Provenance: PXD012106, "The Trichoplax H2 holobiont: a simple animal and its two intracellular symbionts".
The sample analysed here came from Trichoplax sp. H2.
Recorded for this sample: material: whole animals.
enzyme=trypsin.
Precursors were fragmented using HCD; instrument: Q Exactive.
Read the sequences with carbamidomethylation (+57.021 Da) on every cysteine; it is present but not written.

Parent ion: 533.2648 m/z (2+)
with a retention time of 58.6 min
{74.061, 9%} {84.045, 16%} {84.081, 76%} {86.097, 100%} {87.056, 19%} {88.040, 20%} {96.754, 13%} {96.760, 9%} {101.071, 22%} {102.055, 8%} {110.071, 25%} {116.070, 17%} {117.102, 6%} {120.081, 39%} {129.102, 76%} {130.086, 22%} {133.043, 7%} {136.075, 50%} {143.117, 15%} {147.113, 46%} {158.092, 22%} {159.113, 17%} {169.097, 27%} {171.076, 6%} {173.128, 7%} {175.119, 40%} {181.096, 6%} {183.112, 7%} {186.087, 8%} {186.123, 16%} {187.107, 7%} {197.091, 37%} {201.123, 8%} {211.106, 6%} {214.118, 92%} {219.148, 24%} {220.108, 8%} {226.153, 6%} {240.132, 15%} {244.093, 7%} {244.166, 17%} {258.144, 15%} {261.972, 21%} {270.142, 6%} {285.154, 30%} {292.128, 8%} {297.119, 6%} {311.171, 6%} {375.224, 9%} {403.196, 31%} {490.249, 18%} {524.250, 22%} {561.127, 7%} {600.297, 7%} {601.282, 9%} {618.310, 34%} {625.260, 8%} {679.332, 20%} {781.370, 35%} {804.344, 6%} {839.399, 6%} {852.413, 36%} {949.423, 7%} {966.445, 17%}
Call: VNAYQDVEK
Confidence: near certain, 99%
Chemical formula: C46H72N12O17
Theoretical neutral mass: 1064.5138 Da
Intensity explained: 55%
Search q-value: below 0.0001
Measured neutral mass: 1064.515 Da
Fragment matches:
imm E-H2O	84.045
imm K-NH3	84.081
imm N	87.056
imm D	88.040
imm Q	101.071
imm E	102.055
y1-H2O	129.102
y1-NH3	130.086
imm Y	136.075
y1	147.113
a2	186.123
b2-NH3	197.091
b2	214.118
y2-H2O	258.144
b3	285.154
y3	375.224
y4	490.249
prec-H2O(2+)	524.250
y5-H2O	600.297
y5-NH3	601.282
y5	618.310
y6	781.370
y7	852.413
y8-NH3	949.423
y8	966.445